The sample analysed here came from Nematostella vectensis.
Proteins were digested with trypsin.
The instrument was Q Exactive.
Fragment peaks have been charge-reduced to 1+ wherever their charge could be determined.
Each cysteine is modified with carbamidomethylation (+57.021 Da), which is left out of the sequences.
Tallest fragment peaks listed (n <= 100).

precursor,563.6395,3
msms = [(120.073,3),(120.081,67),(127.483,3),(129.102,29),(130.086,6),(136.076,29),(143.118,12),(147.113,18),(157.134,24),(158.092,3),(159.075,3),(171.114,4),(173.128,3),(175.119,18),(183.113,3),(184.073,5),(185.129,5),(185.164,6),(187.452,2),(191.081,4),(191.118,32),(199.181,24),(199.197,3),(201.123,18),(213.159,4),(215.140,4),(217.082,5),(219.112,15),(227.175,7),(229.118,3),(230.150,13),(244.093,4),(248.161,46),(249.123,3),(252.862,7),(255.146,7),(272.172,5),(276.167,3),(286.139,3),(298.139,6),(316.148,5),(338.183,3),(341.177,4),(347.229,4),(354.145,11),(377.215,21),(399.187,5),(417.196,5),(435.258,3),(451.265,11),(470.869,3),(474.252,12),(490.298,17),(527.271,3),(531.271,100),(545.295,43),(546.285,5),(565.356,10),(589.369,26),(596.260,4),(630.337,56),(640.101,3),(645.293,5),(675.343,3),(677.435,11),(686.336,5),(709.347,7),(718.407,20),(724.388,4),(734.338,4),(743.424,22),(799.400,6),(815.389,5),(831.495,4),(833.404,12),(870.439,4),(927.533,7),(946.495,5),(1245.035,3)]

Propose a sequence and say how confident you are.
AFTDIDVAILVGAMPR
Estimated probability: 0.99

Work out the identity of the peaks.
{"y1": 175.119, "y2": 272.172, "y4": 474.252, "y5": 531.271, "y6": 630.337, "y7": 743.424, "b2": 219.112, "b8": 833.404, "b9": 946.495, "y1-NH3": 158.092, "y2-NH3": 255.146, "y4-NH3(2+)": 229.118, "b6-H2O": 645.293, "b8-H2O": 815.389, "a2": 191.118, "int(DVA)": 286.139, "imm F": 120.081}